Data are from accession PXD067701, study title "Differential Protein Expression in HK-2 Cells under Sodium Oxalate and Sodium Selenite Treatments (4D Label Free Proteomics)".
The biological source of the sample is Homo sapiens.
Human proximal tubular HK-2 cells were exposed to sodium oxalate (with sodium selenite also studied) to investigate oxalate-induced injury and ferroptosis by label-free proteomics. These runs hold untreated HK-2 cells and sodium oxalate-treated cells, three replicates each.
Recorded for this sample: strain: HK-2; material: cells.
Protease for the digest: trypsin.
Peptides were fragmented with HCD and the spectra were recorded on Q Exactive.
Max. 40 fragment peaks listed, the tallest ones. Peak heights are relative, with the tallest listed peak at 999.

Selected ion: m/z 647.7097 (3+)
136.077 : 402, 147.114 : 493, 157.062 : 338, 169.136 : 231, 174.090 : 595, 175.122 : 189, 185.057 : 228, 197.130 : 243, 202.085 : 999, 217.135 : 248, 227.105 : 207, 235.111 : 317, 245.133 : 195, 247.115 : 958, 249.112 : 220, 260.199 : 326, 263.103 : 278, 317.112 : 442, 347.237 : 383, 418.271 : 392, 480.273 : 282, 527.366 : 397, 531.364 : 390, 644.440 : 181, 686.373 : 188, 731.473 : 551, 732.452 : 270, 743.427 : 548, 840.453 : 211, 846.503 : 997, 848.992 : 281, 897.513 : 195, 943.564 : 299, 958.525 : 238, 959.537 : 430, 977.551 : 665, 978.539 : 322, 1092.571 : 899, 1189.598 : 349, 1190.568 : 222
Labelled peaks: 743.427 (y7), 147.114 (y1), 136.077 (imm. Y), 527.366 (y5), 260.199 (y2), 943.564 (y9), 848.992 (y15(2+)), 217.135 (a2), 245.133 (b2), 897.513 (y16(2+)), 686.373 (y12(2+))
Peptide matches:
- FPVLLHYQTVSEPAVIK	fairly confident
Modifications: none
Monoisotopic mass: 1940.0771 Da
Intensity explained: 23%
Bond coverage: 8 of 16
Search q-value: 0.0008
Protein match: HBS1-like protein (HBS1L, Q9Y450)
Precursor neutral mass: 1940.107 Da
Order not shown by the fragments: V3-L5, H6-Q8, T9-V10, S11-E12, P13-V15